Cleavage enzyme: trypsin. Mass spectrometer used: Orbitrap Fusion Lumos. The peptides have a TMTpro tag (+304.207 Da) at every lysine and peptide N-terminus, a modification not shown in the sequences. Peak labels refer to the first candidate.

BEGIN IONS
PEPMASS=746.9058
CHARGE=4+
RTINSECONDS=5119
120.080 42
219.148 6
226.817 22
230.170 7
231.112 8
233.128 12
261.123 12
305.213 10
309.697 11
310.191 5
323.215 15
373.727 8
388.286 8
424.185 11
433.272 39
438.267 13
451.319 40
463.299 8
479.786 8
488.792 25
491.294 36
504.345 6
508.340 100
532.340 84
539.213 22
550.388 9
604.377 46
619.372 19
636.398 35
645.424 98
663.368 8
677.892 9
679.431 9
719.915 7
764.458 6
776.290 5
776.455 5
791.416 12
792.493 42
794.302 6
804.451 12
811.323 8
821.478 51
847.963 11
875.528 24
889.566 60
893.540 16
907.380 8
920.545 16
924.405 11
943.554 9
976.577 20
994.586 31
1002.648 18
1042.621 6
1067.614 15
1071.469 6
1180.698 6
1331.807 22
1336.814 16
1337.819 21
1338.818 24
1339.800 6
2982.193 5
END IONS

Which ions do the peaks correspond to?
451.32: y_1 +K | 508.34: y_2 +G | 636.40: y_3 +Q | 764.46: y_4 +Q | 821.48: y_5 +G | 920.55: y_6 +V | 1067.61: y_7 +F | 1180.70: y_8 +L | 433.27: b_1 +Q | 532.34: b_2 +V | 645.42: b_3 +L | 792.49: b_4 +F | 893.54: b_5 +T | 994.59: b_6 +T | 619.37: y_3-NH3 | 310.19: y_3-NH3^2 | 804.45: y_5-NH3 | 875.53: b_5-H2O | 976.58: b_6-H2O | 504.35: a_2 | 233.13: int(PY-CO) | 261.12: int(PY) | 424.19: int(PYY) | 539.21: int(PYYD) | 120.08: imm F | 305.21: cleaved tag

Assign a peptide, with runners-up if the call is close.
QVLFTTPYYDNSALFVGQQGK
Reliability: confident, 99%

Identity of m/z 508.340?
m/z 508.340 is labelled y_2, which refers to the last 2 residues (GK), charge 1+.